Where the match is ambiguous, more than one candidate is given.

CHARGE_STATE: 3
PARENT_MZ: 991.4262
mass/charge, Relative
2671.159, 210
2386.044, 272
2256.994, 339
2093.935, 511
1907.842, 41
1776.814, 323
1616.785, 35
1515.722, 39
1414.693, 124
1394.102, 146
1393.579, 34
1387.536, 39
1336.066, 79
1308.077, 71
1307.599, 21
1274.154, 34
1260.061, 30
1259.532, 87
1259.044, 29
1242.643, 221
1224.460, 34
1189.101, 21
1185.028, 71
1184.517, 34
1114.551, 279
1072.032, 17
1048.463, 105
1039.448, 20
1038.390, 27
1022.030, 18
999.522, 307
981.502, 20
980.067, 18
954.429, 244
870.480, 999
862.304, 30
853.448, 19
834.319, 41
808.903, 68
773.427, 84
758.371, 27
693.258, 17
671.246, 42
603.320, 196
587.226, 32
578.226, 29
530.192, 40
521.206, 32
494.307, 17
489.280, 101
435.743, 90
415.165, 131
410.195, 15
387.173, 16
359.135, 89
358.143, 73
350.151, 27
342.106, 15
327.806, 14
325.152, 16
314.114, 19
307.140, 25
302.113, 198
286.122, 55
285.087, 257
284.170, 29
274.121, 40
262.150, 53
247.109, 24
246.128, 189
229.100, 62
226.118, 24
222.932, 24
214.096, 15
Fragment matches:
870.480: y9
2093.935: y19
2256.994: y20
1776.814: y17
999.522: y10
1114.551: y11
2386.044: y21
954.429: y18^2
1242.643: y12
2671.159: y24
302.113: b2
603.320: y6
415.165: int. GPME
1414.693: y14
489.280: y5
435.743: y9^2
359.135: b3
773.427: y8
1336.066: y24^2
358.143: int. PME
1185.028: y21-H2O^2 13C
808.903: y16^2
229.100: int. PM
286.122: int. GPM
262.150: y2
1907.842: y18
274.121: a2
1515.722: y15
1616.785: y16
1393.579: y25^2
1184.517: y21-H2O^2
521.206: int. PMEY
587.226: b5
1259.044: y22^2
350.151: int. YW
758.371: y15^2
981.502: y10-H2O
853.448: y9-NH3
Candidate peptides:
1. WDGPMEYWMC[Carbamidomethyl]TTGDKDEPGINGGLSR - 99%
Modifications: carbamidomethylation on C10 | Calculated mass: 2971.2575 Da | Backbone bonds with an ion: 20 of 25 | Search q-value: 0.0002 | Source protein: Putative glyoxalase/bleomycin resistance domain protein (NVIE_017150, A0A060HHB4) | Protein positions: 32-57 | Measured neutral mass: 2971.257 Da | Order not fixed by the main ion series: G13-D14, G19-I20, G22-L24, S25-R26

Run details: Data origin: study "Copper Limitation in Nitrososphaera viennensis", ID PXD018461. Sample: Nitrososphaera viennensis EN76. Conditions of this sample: strain: EN76; material: cells; treatment: copper limitation (TETA chelator); time: 13 days; extract: TRIzol protein extract. Peptides were generated by digestion with trypsin. Measurements were performed with Q Exactive Plus as the instrument. These are deconvoluted peaks, so an ion of higher charge, the precursor included, can appear at its 1+ m/z.